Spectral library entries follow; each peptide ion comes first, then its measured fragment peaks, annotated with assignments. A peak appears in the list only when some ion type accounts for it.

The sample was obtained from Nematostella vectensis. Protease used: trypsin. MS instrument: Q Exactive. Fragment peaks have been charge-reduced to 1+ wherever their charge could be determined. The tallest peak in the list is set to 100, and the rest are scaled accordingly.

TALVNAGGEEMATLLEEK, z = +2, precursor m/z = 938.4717
129.102 15 y1-18
130.086 5 y1-17
145.097 17 a2
147.113 9 y1
155.082 10 b2-18
173.092 57 b2
185.128 4 int. AL
185.165 14 int. LV-28
186.088 8 int. NA
199.181 16 int. LL-28
213.160 8 int. LV
214.118 12 int. VN
215.139 6 int. TL
227.176 9 int. LL
258.144 10 y2-18
268.165 10 b3-18
276.155 13 y2
285.155 6 int. VNA
286.176 100 b3
327.203 13 int. LVN
357.249 10 a4
385.245 13 b4
387.189 15 y3-18
405.198 11 y3
482.263 16 b5-17
518.284 19 y4
552.313 5 b6-18
553.303 8 b6-17
570.327 10 b6
631.366 15 y5
732.417 15 y6
803.452 16 y7
934.490 15 y8
1063.536 24 y9
1249.599 29 y11
1306.621 92 y12
1377.657 41 y13
1474.673 5 y14-17
1491.697 76 y14
Confidence: 0.99